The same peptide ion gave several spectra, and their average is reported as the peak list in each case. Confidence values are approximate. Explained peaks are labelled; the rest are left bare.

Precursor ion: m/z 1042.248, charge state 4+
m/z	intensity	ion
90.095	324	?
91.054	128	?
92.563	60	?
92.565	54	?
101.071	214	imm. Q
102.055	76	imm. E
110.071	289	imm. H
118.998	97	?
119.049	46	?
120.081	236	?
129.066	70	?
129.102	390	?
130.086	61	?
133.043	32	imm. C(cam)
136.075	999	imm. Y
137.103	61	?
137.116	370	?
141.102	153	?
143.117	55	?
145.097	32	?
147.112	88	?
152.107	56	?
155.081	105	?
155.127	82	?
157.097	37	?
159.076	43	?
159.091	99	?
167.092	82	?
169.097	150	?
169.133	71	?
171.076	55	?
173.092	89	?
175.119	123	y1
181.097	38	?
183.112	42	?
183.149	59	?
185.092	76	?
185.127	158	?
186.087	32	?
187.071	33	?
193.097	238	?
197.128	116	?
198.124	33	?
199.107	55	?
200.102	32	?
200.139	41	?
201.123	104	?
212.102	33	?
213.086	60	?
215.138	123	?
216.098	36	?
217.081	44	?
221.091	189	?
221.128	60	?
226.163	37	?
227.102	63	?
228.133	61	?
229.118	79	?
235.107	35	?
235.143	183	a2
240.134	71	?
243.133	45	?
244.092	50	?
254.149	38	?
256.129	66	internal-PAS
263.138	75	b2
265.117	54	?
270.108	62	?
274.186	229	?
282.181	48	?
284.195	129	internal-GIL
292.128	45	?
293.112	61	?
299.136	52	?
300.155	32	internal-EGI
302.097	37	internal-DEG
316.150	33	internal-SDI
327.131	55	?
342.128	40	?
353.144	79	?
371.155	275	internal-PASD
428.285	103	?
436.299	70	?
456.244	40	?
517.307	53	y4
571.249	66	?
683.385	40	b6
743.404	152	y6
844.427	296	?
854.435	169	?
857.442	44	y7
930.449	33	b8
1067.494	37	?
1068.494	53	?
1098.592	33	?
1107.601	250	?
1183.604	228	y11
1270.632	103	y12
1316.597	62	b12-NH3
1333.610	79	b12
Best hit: YVIGHLC(+57.02)SSSTQPASDIYEDEGILM(+15.99)ISPGATNPELTQR
P(correct): 0.90
Theoretical neutral mass: 4164.9620 Da
Intensity explained: 32%
Taxon: Escherichia coli
Order not fixed by the main ion series: Y1-V2, I3-L6, C7-S8, S9-Q12, P13-I26, P28-T31, P33-E34, L35-Q37

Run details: Biological source: Escherichia coli. The experiment used HCD for fragmentation.